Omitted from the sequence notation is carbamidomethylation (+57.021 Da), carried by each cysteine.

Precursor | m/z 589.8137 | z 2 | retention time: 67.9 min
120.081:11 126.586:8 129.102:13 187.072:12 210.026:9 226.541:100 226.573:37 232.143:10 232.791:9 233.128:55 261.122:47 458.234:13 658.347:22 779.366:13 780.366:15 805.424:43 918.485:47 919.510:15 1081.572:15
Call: PYLFTVPEGR (prob. 0.99)
PTMs: none; Monoisotopic mass: 1177.6132 Da; Mass error: -0.3 ppm; Bonds covered: 6 of 9; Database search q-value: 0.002; Peptide ends: one end was not made by the enzyme
Fragment assignments: {"F immonium": 120.081, "int EG": 187.072, "y2": 232.143, "a2": 233.128, "b2": 261.122, "y4": 458.234, "y6": 658.347, "y7": 805.424, "y9": 1081.572}

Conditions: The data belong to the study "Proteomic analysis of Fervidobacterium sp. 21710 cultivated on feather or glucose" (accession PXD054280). Conditions of this sample: organism: Fervidobacterium sp; strain: DSM 21710; genome: CP126500. Proteolysis: trypsin. For these measurements the instrument was Orbitrap Exploris 480.